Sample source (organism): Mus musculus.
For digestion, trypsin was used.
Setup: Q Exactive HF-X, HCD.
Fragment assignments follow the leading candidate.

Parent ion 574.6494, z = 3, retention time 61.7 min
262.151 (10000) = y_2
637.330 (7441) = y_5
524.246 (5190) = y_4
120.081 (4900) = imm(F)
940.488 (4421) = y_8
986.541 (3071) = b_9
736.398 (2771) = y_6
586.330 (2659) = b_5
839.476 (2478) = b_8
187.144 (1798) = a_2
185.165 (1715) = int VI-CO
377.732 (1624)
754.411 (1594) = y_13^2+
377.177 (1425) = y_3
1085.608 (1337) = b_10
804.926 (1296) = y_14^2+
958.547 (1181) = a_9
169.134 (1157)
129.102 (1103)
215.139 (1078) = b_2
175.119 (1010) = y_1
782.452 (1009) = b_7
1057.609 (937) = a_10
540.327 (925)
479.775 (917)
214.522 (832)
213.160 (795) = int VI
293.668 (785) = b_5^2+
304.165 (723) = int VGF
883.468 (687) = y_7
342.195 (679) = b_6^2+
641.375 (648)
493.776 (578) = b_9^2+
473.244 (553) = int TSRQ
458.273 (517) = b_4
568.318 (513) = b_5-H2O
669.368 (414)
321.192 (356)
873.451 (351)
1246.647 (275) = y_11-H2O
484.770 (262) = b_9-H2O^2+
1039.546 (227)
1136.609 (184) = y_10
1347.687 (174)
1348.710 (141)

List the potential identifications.
LTSRQPVGFVIFDSR
Estimated probability: 99%

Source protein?
RNA-binding protein with multiple splicing 2 (Rbpms2, Q8VC52), residues 58 to 72.

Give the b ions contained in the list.
b2, b4, b5, b6, b7, b8, b9 and b10.

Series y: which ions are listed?
y1, y2, y3, y4, y5, y6, y7, y8, y10, y13 and y14.